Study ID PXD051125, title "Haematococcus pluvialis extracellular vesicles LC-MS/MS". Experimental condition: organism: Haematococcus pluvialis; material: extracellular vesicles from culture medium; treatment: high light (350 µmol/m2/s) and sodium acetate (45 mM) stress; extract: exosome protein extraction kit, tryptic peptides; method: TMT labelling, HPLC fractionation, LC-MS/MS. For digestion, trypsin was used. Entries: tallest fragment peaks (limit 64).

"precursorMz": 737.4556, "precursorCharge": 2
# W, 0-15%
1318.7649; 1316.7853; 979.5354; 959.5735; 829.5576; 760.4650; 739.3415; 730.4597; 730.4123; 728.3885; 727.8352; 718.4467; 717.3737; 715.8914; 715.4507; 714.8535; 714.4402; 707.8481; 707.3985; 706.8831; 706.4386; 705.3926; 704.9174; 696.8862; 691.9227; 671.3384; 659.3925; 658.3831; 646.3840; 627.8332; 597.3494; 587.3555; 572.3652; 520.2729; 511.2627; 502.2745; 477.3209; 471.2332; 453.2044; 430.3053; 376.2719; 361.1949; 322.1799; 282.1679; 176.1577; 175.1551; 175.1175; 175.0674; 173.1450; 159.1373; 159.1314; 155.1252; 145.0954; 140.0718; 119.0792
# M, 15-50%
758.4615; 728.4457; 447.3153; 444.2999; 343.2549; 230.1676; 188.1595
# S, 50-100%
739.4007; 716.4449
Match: [TMT6plex]-LTAGSVPTAAK[TMT6plex] 0.99
PTMs: a TMT 6/10/11-plex tag on the N-terminus and a TMT 6/10/11-plex tag on K11; Formula: C60[13C]8H118N14[15N]2O19; Theoretical neutral mass: 1472.8968 Da; Precursor mass error: -0.1 ppm; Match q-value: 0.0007; Precursor neutral mass: 1472.897 Da
Ions assigned: 376.2719 = y1 | 447.3153 = y2 | 716.4449 = y5 | 959.5735 = y8 | 343.2549 = b1 | 444.2999 = b2 | 572.3652 = b4 | 659.3925 = b5 | 758.4615 = b6 | 728.4457 = parent-H2O++